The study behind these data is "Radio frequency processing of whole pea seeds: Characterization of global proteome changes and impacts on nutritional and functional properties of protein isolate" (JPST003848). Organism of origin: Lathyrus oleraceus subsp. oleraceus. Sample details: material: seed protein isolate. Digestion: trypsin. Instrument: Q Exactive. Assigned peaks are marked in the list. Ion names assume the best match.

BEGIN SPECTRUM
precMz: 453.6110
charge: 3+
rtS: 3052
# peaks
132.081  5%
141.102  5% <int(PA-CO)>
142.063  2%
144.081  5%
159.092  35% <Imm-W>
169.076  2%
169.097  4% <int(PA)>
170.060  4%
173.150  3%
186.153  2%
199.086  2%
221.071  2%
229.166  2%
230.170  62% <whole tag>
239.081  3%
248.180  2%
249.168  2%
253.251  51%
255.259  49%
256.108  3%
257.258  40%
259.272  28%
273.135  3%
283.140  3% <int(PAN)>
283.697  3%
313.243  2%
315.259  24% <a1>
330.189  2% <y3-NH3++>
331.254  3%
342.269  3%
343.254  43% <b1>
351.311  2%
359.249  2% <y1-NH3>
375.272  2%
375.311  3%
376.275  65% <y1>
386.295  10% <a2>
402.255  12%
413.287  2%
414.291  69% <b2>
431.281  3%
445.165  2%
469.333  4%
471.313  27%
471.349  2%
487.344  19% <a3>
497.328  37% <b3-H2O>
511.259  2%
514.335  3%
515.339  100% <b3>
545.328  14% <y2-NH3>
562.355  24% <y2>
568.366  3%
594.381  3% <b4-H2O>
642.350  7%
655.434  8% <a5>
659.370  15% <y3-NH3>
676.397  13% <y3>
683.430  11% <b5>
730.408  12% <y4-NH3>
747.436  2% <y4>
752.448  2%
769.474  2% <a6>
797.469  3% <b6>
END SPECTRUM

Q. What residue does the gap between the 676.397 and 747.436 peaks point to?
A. The peaks are 71.039 apart, matching alanine (A) with residue mass 71.037.

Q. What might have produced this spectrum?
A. [+229.1629]-IATPANWK[+229.1629]
Chance of being right: 99%
Next best: -